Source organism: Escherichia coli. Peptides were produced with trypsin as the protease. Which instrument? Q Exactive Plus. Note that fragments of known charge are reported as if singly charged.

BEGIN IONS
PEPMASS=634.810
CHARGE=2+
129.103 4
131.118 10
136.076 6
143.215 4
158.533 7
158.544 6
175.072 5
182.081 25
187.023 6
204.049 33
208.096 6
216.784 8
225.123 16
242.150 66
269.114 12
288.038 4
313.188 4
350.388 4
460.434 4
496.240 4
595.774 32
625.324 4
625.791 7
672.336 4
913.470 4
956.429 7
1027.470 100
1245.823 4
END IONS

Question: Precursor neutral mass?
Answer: By the relation M = (m/z − 1.00728) × 2, M is 1267.605 Da.

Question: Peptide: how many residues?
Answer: The peptide has 11 residues.

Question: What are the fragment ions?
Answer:
1027.470 y9
242.150 b2
182.081 y1
225.123 b2-NH3
269.114 y2
956.429 y8
136.076 Y immonium
175.072 internal SS
313.188 b3
913.470 b8

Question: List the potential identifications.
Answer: IQAEKSQQSSY, probability 99%

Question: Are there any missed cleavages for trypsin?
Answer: The enzyme failed to cut after K5, giving a count of 1.